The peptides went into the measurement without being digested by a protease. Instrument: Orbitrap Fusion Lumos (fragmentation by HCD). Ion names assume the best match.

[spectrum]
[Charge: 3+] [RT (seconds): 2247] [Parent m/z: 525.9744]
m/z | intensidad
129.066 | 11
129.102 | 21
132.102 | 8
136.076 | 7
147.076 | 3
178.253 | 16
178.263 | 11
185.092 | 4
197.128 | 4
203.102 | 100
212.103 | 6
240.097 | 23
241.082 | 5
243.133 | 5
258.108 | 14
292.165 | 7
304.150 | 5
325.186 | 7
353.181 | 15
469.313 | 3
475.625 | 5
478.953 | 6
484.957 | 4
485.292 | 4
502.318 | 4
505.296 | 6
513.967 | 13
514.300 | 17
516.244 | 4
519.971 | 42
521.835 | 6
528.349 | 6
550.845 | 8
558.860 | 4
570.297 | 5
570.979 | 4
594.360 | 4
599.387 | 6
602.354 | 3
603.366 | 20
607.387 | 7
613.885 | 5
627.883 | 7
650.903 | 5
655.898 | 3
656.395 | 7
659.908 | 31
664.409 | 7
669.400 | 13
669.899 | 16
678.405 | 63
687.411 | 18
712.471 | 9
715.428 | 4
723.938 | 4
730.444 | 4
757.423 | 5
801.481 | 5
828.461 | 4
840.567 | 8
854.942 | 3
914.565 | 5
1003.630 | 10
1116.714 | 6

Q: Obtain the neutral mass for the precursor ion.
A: The expression (m/z − 1.00728) × 3 evaluates to 1574.901 Da.

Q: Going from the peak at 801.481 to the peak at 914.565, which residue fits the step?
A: Gap 113.084: leucine or isoleucine (L/I), residue mass 113.084.

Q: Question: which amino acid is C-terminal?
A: S = serine.

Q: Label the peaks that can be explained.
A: 203.102 = y2 +PS | 304.150 = y3 +T | 602.354 = y6 +KGL | 730.444 = y7 +K | 801.481 = y8 +A | 914.565 = y9 +L | 521.835 = y10 2+ +K | 603.366 = y11 2+ +Y | 659.908 = y12 2+ +I | 723.938 = y13 2+ +Q | 258.108 = b2 +EQ | 687.411 = b12 2+ | 185.092 = y2-H2O | 594.360 = y11-H2O 2+ | 650.903 = y12-H2O 2+ | 715.428 = y13-NH3 2+ | 240.097 = b2-H2O | 241.082 = b2-NH3 | 353.181 = b3-H2O | 516.244 = b4-H2O | 757.423 = b6-H2O | 828.461 = b7-H2O | 627.883 = b11-H2O 2+ | 678.405 = b12-H2O 2+ | 519.971 = precursor-H2O 3+ | 292.165 = internal YK | 136.076 = imm Y

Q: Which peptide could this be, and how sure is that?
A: EQIYKLAKKGLTPS
Assignment confidence: secure
Could also be: -

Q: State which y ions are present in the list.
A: y2, y3, y6, y7, y8, y9, y10, y11, y12 and y13.